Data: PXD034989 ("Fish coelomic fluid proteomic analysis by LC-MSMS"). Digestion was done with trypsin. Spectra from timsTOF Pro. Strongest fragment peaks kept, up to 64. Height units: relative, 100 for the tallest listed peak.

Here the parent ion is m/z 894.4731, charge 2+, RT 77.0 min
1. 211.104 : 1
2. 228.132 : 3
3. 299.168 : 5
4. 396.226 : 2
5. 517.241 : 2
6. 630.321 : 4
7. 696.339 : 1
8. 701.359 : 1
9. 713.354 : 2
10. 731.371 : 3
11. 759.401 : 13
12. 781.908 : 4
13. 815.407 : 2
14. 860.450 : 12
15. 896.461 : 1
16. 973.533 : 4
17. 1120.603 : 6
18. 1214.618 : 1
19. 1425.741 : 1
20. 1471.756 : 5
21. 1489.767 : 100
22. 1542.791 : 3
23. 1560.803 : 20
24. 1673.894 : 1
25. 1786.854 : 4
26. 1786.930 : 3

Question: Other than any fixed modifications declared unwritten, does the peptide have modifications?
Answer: Negative.

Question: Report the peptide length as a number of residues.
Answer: Length: 16 residues.

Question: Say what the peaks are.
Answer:
mz,ion
759.401,y6
860.450,y7
973.533,y8
1120.603,y9
1489.767,y13
1560.803,y14
1673.894,y15
228.132,b2
299.168,b3
396.226,b4
815.407,b8
1471.756,y13-H2O
1542.791,y14-H2O
211.104,b2-NH3
517.241,PGSQF internal
630.321,PGSQFI internal

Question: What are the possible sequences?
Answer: NLAPGSQFITPSWIEK
Assignment confidence: very high